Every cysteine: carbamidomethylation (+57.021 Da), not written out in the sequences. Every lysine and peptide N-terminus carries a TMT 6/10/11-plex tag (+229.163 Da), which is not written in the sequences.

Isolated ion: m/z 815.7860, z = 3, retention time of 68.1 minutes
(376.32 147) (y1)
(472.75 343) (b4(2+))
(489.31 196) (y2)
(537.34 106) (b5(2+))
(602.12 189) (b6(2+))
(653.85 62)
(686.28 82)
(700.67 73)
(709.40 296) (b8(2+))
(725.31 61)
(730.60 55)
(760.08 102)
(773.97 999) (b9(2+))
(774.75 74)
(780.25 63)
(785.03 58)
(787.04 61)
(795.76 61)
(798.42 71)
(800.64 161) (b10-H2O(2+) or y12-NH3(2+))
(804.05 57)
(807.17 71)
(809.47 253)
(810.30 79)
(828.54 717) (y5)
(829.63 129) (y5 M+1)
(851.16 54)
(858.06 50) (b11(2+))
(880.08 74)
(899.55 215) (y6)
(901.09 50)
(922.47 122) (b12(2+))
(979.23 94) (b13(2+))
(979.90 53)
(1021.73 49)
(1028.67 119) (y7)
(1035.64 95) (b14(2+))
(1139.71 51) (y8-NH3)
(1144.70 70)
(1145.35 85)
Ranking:
* KNQDEESQEAPELLK - 99%
Elemental formula: C97[13C]12H180N23[15N]3O36 | Monoisotopic mass: 2444.3367 Da | Share of listed intensity explained: 70% | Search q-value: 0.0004 | Protein's organism: Homo sapiens | Order not fixed by the main ion series: K1-D4, S7-Q8

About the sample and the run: organism=Homo sapiens. The protease used was trypsin. Instrument: Orbitrap Fusion Lumos, CID. Fragments were measured at unit resolution, so match them within 0.5 m/z.